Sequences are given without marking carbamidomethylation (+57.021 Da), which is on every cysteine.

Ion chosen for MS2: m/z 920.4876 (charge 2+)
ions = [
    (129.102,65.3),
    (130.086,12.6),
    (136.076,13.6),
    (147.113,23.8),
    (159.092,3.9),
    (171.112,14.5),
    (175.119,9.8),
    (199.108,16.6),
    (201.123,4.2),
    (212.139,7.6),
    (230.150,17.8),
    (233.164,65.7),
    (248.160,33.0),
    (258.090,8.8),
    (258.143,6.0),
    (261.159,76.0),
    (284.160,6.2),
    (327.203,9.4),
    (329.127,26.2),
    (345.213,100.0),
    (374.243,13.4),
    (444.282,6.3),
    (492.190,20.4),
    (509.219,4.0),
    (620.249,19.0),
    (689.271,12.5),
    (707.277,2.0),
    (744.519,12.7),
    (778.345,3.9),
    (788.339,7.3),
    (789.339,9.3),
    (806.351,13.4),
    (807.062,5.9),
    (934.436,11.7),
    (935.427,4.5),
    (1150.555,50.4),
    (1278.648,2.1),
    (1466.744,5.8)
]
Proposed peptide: LFLSTKPCAYQSVPTK
Reliability: almost certain, 99%
Modified residues: only the fixed ones | Elemental formula: C84H134N20O24S | Calculated monoisotopic mass: 1838.9601 Da | Precursor mass error: +0.3 ppm | Explained intensity: 84% | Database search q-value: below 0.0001 | Neutral mass: 1838.961 Da | Residues whose order the peaks leave open: L1-F2, S4-T5, P7-S12
Peak assignments: 129.102 is y(1)-H2O, 130.086 is y(1)-NH3, 136.076 is Imm-Y, 147.113 is y(1), 171.112 is int PT-CO, 199.108 is int PT, 201.123 is int LS, 230.150 is y(2)-H2O, 233.164 is a(2), 248.160 is y(2), 258.090 is int PC, 261.159 is b(2), 284.160 is int SVP, 327.203 is y(3)-H2O, 329.127 is int PCA, 345.213 is y(3), 374.243 is b(3), 444.282 is y(4), 492.190 is int PCAY, 620.249 is int PCAYQ, 707.277 is int PCAYQS, 1150.555 is y(10), 1278.648 is y(11)

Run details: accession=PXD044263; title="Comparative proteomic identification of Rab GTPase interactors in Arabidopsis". The sample was taken from Arabidopsis thaliana. Sample conditions: strain: Col-0; material: roots; treatment: naphthyl acetic acid; dose: 5 µM; time: 3 days after treatment (17 days growth); medium: 0.3x Murashige and Skoog, 1% sucrose, liquid; extract: anti-GFP co-immunoprecipitation of crosslinked microsomes. Proteolytic enzyme: trypsin. Note that the instrument was Q Exactive.